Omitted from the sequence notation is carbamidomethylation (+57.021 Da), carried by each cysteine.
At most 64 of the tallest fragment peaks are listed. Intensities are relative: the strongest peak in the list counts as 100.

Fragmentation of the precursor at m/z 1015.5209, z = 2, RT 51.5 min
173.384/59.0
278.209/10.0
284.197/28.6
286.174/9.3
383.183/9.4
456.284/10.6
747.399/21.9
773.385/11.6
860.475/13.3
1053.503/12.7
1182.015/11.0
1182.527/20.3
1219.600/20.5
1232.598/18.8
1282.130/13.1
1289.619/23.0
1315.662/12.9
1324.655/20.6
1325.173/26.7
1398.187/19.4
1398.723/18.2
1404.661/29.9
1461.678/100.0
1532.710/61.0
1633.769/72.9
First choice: LGIITAGN[Deamidated]GDDAALWSWLR
Assignment confidence: 98%
Elemental formula: C92H140N24O28; Precursor error: +0.2 ppm; Cleavages seen: 9 of 18; Protein: FeS cluster assembly protein SufD (sufD, A0A0D8FYZ7); Position in protein: 137-155
Marked peaks:
mz,ion
284.197,b3
286.174,int(ITA)
747.399,y5
860.475,y6
1232.598,y10
1289.619,y11
1404.661,y12
1461.678,y13
1532.710,y14
1633.769,y15

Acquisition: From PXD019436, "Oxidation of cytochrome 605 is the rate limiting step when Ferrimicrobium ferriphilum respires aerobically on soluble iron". The sample was prepared from Ferrimicrobium acidiphilum DSM 19497. Recorded for this sample: strain: DSM 19497; material: cells. The sample was digested using trypsin. The spectra come from Orbitrap Fusion, and fragmentation was by HCD.